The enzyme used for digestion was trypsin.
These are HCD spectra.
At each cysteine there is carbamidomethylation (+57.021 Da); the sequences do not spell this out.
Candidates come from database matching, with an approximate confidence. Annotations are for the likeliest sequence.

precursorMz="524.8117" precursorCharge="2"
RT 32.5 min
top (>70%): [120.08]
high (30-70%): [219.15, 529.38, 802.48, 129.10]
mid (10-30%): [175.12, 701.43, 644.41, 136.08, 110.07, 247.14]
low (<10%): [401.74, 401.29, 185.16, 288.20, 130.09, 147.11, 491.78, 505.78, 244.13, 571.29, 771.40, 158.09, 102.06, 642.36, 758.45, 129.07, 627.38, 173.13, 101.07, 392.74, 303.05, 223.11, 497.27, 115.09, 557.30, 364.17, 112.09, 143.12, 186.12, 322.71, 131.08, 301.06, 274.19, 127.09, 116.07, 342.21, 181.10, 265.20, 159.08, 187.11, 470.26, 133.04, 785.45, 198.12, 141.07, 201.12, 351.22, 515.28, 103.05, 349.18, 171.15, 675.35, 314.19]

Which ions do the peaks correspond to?
175.12 y1; 288.20 y2; 401.29 y3; 529.38 y4; 265.20 y4²⁺; 644.41 y5; 322.71 y5²⁺; 701.43 y6; 351.22 y6²⁺; 802.48 y7; 401.74 y7²⁺; 247.14 b2; 158.09 y1-NH3; 627.38 y5-NH3; 314.19 y5-NH3²⁺; 785.45 y7-NH3; 392.74 y7-H2O²⁺; 219.15 a2; 131.08 int TG-CO; 141.07 int TG-H2O; 159.08 int TG; 173.13 int VT-CO; 201.12 int VT; 244.13 int N[Deamidated]K; 112.09 immonium R-NH3; 120.08 immonium F

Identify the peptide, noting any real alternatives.
- FVTGN[Deamidated]KILR, very strong